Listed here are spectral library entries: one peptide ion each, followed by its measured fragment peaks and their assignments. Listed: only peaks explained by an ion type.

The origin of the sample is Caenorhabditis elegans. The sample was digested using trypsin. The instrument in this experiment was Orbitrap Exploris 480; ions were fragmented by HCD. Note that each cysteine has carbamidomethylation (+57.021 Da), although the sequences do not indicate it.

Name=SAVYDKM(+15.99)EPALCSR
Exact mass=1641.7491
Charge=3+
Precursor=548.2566
# mz  Rel. Int.  ion
131.081  97  a2
136.075  27  imm. Y
159.076  80  b2
175.118  15  y1
244.127  13  DK internal
258.144  29  b3
352.178  22  y6^2
407.191  11  YDK internal
422.180  38  y3
522.264  17  y9-64^2
535.263  51  y4
554.265  26  y9^2
606.297  33  y5
611.783  27  y10^2
661.309  30  y11-64^2
693.311  53  y11^2
703.352  100  y6
710.843  15  y12-64^2
742.841  31  y12^2
832.393  32  y7
915.427  20  y8-64
979.423  17  y8
Chance of being right: 99%